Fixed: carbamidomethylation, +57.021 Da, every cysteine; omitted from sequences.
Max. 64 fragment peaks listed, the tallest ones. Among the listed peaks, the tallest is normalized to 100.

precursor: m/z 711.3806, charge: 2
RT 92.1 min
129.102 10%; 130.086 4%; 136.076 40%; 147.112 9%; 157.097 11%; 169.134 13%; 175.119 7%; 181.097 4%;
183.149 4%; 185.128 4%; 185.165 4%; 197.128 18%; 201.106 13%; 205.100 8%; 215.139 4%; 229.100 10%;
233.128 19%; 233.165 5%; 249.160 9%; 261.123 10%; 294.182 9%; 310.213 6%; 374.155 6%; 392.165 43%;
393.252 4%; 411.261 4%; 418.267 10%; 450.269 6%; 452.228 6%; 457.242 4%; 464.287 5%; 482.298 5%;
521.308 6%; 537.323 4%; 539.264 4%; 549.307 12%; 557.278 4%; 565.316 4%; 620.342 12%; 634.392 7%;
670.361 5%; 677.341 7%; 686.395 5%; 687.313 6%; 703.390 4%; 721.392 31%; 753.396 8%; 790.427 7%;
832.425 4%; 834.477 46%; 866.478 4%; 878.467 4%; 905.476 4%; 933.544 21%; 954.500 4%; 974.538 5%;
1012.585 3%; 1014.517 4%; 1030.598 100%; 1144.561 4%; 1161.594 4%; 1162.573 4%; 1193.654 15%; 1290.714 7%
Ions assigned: 147.112 -> y1+; 418.267 -> y4+; 549.307 -> y5+; 620.342 -> y6+; 721.392 -> y7+; 834.477 -> y8+; 933.544 -> y9+; 1030.598 -> y10+; 1193.654 -> y11+; 1290.714 -> y12+; 229.100 -> b2+; 392.165 -> b3+; 1162.573 -> b11+; 129.102 -> y1-H2O+; 130.086 -> y1-NH3+; 1012.585 -> y10-H2O+; 374.155 -> b3-H2O+; 1144.561 -> b11-H2O+; 201.106 -> a2+; 169.134 -> PV-CO internal; 197.128 -> PV internal; 215.139 -> IT internal; 233.128 -> PY-CO internal; 261.123 -> PY internal; 310.213 -> PVI internal; 411.261 -> PVIT internal; 457.242 -> PYPV internal; 482.298 -> PVITA internal; 136.076 -> imm. Y
Candidate: MPYPVITAMGTLK
Reliability: very strong
Monoisotopic mass: 1420.7458 Da
Mass error: +0.6 ppm
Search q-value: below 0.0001
Measured neutral mass: 1420.747 Da
Residues whose order the peaks leave open: G10-T11
Likely co-fragmented peptide: TM(+15.99)MYQHADMAGAAVIAGVFK/3 at m/z 710.01, with 294.182 -> y2+; 393.252 -> y3+; 450.269 -> y4+; 521.308 -> y5+; 634.392 -> y6+

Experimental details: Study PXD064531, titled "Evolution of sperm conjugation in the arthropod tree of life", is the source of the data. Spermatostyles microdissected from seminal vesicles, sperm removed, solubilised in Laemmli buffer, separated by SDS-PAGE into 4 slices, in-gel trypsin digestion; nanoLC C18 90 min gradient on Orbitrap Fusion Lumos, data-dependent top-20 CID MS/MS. Proteins were subjected to digestion with trypsin. These spectra were measured on Orbitrap Fusion Lumos.